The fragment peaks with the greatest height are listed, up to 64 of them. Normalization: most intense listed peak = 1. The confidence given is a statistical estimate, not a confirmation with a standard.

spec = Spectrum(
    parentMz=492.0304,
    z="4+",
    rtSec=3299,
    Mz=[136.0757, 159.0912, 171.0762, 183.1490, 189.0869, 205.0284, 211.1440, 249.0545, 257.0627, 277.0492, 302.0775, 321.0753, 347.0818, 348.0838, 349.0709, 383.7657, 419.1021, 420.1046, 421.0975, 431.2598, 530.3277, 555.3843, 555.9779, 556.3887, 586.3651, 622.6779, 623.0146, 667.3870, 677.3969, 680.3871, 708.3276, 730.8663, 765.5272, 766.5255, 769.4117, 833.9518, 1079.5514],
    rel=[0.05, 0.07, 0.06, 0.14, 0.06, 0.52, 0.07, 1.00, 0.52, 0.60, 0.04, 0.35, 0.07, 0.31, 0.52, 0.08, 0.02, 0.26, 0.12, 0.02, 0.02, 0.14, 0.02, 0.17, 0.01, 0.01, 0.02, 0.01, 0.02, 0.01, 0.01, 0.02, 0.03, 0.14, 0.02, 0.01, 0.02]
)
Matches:
1) VSLKIEEKEIEHVLNGK [0.90]
Calculated monoisotopic mass: 1964.0942 Da
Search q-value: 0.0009
Protein: Cell division control protein 6 homolog (Cdc6, O89033)
Location: 534-550
Species: Mus musculus
Matched peaks: 431.26 y4+; 530.33 y5+; 555.98 y14+++; 622.68 y16+++; 623.01 y16+++ M+1; 667.39 y6+; 769.41 y13++

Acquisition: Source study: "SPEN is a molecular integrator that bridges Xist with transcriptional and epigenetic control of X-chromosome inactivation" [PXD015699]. The sample derives from Mus musculus. Recorded for this sample: material: nuclear extract; extract: GFP-trap immunoprecipitate. Peptides were produced with trypsin as the protease. The measurements used Q Exactive HF-X as the mass spectrometer and HCD for fragmentation.